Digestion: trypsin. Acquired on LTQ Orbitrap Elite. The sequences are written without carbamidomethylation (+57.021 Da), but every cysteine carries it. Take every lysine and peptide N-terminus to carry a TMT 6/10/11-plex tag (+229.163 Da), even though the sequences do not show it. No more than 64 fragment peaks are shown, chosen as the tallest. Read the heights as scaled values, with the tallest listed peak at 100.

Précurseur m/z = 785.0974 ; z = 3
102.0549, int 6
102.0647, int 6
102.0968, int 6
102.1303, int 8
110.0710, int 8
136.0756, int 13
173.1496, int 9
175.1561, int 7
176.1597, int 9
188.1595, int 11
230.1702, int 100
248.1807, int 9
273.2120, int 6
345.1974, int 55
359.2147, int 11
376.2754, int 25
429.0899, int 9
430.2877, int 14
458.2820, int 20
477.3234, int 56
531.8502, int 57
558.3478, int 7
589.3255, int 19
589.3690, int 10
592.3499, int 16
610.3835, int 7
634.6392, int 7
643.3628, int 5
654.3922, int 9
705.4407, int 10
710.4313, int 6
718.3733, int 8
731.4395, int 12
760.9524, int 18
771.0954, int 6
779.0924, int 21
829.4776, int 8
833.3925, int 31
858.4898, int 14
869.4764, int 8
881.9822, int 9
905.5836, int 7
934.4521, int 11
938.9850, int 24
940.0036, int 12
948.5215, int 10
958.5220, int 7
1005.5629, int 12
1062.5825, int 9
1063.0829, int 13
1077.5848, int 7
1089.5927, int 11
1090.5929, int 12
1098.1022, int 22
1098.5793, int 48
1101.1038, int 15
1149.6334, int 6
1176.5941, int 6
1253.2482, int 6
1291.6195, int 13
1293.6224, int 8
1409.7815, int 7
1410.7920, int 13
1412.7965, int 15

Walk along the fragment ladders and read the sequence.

Precursor m/z 785.0974, charge 3+, neutral mass 2352.270 Da.

y ladder as read from the C-terminus, with water plus a proton (19.018) as the base:
y1 376.2754: +357.2576 = K(+229.16)
y2 477.3234: +101.0480 = T
y3 592.3499: +115.0265 = D
y4 705.4407: +113.0908 = L/I
What remains between the final y ion and the whole peptide (MH+)? 1647.84 = an unassigned stretch

The b ions, taken from the N-terminus, build up from a proton (1.007):
b1 345.1974: +344.1901 = D with the terminal +229.16
b2 458.2820: +113.0846 = L/I
b3 589.3255: +131.0435 = M
b4 718.3733: +129.0478 = E
b5 833.3925: +115.0192 = D
b6 934.4521: +101.0596 = T

From b 934.4521, y 705.4407 and the neutral mass: 714.39 = an unassigned stretch

From these steps alone: DLMEDT{714.39}LDTK. Each L may be isoleucine.

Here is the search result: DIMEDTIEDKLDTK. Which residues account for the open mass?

- IEDK(tmt): calculated 714.411, observed 714.39
The whole peptide comes to 2352.270 Da, against 2352.270 measured.

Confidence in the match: almost certain, 99%
Peak labels: immonium E (102.0549), tag ion (230.1702), b1 (345.1974), y1 (376.2754), a2 (430.2877), b2 (458.2820), y2 (477.3234), y5++ (531.8502), b3 (589.3255), y6++ (589.3690), y3 (592.3499), y4 (705.4407), y8++ (710.4313), b4 (718.3733), y9++ (760.9524), prec-H2O+++ (779.0924), b5 (833.3925), b6 (934.4521), b12++ (938.9850), y12-NH3++ (940.0036), y12++ (948.5215)